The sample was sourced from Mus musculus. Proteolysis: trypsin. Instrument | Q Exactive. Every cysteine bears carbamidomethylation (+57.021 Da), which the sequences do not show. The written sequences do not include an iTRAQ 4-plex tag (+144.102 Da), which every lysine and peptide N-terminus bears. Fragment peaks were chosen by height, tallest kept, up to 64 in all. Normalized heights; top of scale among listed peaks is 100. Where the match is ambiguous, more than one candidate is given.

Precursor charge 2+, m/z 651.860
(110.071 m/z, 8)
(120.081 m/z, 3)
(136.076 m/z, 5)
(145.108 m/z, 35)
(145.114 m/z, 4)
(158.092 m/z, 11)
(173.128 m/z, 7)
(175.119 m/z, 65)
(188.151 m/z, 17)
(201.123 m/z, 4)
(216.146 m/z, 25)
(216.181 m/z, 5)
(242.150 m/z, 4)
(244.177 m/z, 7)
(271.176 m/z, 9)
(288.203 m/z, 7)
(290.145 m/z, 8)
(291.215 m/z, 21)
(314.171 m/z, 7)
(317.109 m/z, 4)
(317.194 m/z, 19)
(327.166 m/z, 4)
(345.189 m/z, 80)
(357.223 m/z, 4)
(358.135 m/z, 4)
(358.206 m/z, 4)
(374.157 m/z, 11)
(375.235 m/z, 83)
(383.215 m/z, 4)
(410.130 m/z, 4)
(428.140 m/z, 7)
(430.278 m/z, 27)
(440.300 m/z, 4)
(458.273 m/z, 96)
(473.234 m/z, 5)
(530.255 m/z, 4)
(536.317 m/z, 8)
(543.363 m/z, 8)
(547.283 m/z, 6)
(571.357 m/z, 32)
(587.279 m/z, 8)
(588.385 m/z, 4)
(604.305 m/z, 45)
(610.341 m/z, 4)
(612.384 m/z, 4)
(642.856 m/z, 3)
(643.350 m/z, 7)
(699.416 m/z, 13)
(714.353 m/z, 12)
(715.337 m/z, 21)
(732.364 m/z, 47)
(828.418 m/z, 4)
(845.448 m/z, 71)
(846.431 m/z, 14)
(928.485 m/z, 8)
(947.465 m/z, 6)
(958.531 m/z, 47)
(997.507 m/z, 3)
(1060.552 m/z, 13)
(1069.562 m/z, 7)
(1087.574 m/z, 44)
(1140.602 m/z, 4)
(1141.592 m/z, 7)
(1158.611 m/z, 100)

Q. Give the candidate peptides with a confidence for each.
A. AELLQGGDSLR (almost certain)

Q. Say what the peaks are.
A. whole tag (145.11) | y1-NH3 (158.09) | internal SL-CO (173.13) | y1 (175.12) | a1 (188.15) | internal SL (201.12) | b1 (216.15) | internal LQ (242.15) | y2-NH3 (271.18) | y2 (288.20) | internal GGDS (317.11) | a2 (317.19) | b2 (345.19) | y3-H2O (357.22) | internal QGGD (358.14) | y3-NH3 (358.21) | y3 (375.24) | a3 (430.28) | b3 (458.27) | y4-NH3 (473.23) | y5-NH3 (530.26) | a4 (543.36) | y5 (547.28) | b4 (571.36) | y6-NH3 (587.28) | y6 (604.31) | parent-H2O 2+ (642.86) | parent-NH3 2+ (643.35) | b5 (699.42) | y7-H2O (714.35) | y7-NH3 (715.34) | y7 (732.36) | y8-NH3 (828.42) | y8 (845.45) | b8 (928.49) | y9 (958.53) | b9-H2O (997.51) | y10-H2O (1069.56) | y10 (1087.57)